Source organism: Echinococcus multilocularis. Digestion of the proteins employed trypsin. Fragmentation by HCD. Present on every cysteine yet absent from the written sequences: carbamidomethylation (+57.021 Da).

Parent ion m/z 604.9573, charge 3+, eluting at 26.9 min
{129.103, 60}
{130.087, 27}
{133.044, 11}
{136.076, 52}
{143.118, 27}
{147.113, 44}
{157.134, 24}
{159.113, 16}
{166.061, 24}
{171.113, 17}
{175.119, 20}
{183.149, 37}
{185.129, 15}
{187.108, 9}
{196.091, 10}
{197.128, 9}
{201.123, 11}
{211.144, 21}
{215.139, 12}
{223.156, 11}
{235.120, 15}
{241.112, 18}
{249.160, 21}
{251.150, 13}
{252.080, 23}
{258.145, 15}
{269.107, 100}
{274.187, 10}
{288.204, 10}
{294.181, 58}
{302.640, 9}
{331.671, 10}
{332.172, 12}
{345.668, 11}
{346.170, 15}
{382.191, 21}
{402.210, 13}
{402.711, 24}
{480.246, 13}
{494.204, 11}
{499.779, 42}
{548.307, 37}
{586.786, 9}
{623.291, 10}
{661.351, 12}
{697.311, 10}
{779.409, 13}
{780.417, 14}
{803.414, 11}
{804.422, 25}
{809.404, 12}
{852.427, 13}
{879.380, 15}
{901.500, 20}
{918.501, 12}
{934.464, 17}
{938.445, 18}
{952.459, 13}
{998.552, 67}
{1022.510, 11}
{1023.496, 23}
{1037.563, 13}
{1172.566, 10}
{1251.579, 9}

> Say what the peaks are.
- 147.113: y1
- 294.181: y2
- 480.246: y4
- 809.404: y7
- 938.445: y8
- 1172.566: y10
- 586.786: y10++
- 269.107: b2
- 382.191: b3
- 129.103: y1-H2O
- 130.087: y1-NH3
- 623.291: b6-H2O
- 241.112: a2

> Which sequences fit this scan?
* MHLGTTPHELTDADFK - 0.99

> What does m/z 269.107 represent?
The peak at m/z 269.107 belongs to b2, i.e. the first 2 residues (MH), charge 1+.

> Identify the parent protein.
vesicle-fusing ATPase (EmuJ_000486200, A0A068XZF4), residues 305 to 320.